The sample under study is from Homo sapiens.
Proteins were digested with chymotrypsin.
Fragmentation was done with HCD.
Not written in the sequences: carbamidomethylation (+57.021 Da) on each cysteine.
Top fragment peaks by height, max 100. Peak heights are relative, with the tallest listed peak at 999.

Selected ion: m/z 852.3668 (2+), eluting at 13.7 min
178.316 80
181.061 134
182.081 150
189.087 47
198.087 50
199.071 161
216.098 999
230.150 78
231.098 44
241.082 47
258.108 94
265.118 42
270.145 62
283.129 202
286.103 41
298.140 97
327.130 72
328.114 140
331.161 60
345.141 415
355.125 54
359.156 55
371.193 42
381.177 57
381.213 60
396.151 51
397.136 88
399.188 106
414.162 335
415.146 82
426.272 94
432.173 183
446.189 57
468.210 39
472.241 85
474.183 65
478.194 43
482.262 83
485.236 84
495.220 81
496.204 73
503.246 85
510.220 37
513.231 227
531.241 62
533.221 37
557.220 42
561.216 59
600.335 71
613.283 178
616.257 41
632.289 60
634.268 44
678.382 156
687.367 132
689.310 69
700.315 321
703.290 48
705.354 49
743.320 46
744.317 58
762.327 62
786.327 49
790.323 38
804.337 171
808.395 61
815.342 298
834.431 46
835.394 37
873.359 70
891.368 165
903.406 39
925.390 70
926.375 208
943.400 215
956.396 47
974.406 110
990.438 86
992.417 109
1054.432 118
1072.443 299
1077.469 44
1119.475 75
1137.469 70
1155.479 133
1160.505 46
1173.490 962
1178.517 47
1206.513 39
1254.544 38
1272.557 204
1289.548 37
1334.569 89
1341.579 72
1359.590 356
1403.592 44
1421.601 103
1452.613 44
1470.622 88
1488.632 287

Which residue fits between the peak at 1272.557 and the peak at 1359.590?
The gap amounts to 87.033; the matching residue is serine (S) at residue mass 87.032.

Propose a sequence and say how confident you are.
1. SQESVTEQDSKDSTY, probability 99%

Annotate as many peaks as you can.
y1 at 182.081 | int ST at 189.087 | b2-H2O at 198.087 | b2-NH3 at 199.071 | b2 at 216.098 | int TE at 231.098 | int QE at 258.108 | y2-H2O at 265.118 | y2 at 283.129 | b3-H2O at 327.130 | b3-NH3 at 328.114 | int DSK at 331.161 | b3 at 345.141 | int TEQ at 359.156 | b4-H2O at 414.162 | b4-NH3 at 415.146 | b4 at 432.173 | int DSKD at 446.189 | int TEQD at 474.183 | a5 at 503.246 | b5-H2O at 513.231 | b5 at 531.241 | y5 at 613.283 | b6 at 632.289 | y6 at 700.315 | b7-H2O at 743.320 | y7 at 815.342 | y8-H2O at 925.390 | y8-NH3 at 926.375 | y8 at 943.400 | y9-H2O at 1054.432 | y9 at 1072.443 | y10-H2O at 1155.479 | y10 at 1173.490 | y11-H2O at 1254.544 | y11 at 1272.557 | b12 at 1334.569 | y12-H2O at 1341.579 | y12 at 1359.590 | b13-H2O at 1403.592 | b13 at 1421.601 | y13-H2O at 1470.622 | y13 at 1488.632

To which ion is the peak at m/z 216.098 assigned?
For m/z 216.098, the assignment is b2: the first 2 residues (SQ), charge 1+.